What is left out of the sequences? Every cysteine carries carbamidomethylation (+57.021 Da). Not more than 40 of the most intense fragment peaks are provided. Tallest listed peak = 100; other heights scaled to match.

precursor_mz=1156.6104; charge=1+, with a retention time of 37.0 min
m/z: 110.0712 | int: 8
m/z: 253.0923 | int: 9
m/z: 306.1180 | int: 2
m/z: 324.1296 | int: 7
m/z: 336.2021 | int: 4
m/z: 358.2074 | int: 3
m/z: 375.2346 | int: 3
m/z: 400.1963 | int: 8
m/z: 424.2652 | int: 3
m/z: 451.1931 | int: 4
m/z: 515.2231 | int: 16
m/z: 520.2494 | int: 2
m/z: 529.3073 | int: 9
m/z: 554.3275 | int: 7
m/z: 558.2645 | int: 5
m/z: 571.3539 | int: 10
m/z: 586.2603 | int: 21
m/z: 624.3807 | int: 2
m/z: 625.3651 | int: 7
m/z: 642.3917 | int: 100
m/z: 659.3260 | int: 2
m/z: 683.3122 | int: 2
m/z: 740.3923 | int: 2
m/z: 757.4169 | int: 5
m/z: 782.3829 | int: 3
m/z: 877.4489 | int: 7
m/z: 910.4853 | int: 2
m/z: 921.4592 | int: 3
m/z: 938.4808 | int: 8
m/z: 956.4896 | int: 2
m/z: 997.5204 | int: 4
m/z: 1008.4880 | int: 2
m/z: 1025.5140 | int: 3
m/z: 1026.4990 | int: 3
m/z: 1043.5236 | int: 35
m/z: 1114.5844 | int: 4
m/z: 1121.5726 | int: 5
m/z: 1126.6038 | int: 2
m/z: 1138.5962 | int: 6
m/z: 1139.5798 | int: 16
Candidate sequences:
* YVHDAPVRSL	99%
Modifications: none
Formula: C52H81N15O15
Calculated monoisotopic mass: 1155.6037 Da
Explained intensity: 78%
Backbone bonds with an ion: 7 of 9
Order not fixed by the main ion series: Y1-H3
Ion assignments: imm H at 110.0712 | internal HD at 253.0923 | internal HDA at 324.1296 | y3 at 375.2346 | b3 at 400.1963 | internal APVR at 424.2652 | b4 at 515.2231 | y5-NH3 at 554.3275 | a5 at 558.2645 | y5 at 571.3539 | b5 at 586.2603 | y6-H2O at 624.3807 | y6-NH3 at 625.3651 | y6 at 642.3917 | b6 at 683.3122 | y7-NH3 at 740.3923 | y7 at 757.4169 | b7 at 782.3829 | y8-NH3 at 877.4489 | a8 at 910.4853 | b8-NH3 at 921.4592 | b8 at 938.4808 | a9 at 997.5204 | b9-NH3 at 1008.4880 | b9 at 1025.5140 | precursor-H2O at 1138.5962 | precursor-NH3 at 1139.5798

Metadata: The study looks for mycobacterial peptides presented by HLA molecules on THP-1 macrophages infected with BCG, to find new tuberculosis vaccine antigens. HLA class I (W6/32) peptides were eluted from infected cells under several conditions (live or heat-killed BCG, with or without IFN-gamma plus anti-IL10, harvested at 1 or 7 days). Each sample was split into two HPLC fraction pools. Sample details: organism: Homo sapiens infected with Mycobacterium bovis BCG; strain: THP-1; material: macrophage-like cells (PMA-differentiated); treatment: infection with BCG-GFP; extract: HLA class I-bound peptides (W6/32 immunoprecipitation); fraction: pooled even HPLC fractions. The experiment did not involve protease digestion of the sample. MS/MS acquired on Orbitrap Fusion Lumos.